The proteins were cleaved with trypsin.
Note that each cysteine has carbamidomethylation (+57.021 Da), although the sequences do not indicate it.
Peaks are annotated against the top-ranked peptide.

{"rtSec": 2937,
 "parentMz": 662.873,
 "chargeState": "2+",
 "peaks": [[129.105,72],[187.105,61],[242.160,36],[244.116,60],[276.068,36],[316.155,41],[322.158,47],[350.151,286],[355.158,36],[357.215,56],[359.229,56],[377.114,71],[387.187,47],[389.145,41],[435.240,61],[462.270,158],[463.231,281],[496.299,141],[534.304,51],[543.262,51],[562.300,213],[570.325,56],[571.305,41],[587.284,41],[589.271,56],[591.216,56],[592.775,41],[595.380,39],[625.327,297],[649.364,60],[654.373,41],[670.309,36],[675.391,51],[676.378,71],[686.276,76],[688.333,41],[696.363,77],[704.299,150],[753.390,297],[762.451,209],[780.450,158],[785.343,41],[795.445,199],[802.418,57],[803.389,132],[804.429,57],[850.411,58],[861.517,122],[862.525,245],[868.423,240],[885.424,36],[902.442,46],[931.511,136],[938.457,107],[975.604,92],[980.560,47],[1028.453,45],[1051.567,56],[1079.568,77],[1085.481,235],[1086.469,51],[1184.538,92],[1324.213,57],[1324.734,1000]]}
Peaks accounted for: 649.364 = y5; 762.451 = y6; 676.378 = b6; 804.429 = b7; 1079.568 = b9; 1051.567 = a9; 1324.734 = precursor
Proposed peptide: QPHLSLQQFVK (probable, 90%)
Modified residues: none
Formula: C61H97N17O16
Theoretical neutral mass: 1323.7299 Da
Cleavages seen: 4 of 10
Measured neutral mass: 1323.731 Da